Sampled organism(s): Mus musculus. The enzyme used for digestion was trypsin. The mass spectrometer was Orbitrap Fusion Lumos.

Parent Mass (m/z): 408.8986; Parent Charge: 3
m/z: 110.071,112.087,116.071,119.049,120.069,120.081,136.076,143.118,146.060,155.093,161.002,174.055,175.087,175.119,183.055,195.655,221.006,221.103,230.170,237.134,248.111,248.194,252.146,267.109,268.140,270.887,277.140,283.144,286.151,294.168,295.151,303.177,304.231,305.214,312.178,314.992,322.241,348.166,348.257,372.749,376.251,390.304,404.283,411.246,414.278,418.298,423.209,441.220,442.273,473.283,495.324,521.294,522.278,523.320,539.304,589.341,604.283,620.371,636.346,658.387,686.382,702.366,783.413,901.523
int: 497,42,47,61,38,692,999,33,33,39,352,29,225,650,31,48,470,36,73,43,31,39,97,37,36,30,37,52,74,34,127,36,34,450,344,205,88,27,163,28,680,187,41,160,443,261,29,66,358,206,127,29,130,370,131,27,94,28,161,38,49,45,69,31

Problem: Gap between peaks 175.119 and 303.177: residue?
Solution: Between the peaks lies a gap of 128.058, matching glutamine (Q), for which the residue mass is 128.059.

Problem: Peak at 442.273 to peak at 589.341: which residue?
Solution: The gap is 147.068, which matches phenylalanine (F), residue mass 147.068.

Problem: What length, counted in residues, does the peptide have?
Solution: Number of residues: 7.

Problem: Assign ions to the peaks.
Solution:
* 175.119 = y1 +R
* 303.177 = y2 +Q
* 473.283 = y4 +GI
* 636.346 = y5 +Y
* 783.413 = y6 +F
* 442.273 = b1 +[TMTpro]-H
* 589.341 = b2 +F
* 286.151 = y2-NH3
* 414.278 = a1
* 110.071 = imm H
* 112.087 = imm R-NH3
* 120.081 = imm F
* 136.076 = imm Y
* 305.214 = intact tag

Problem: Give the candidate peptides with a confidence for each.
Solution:
1) [TMTpro]-HFYGIQR | 0.95

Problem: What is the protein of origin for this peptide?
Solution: Mitochondrial inner membrane protease subunit 1 (Immp1l, Q9CQU8), residues 59 to 65.

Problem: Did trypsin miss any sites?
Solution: Zero.

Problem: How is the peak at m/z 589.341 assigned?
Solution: The peak at m/z 589.341 is assigned to b2, which represents the first 2 residues (HF), charge 1+.

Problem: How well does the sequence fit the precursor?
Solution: Error in ppm: +0.3 (calculated m/z 408.8985).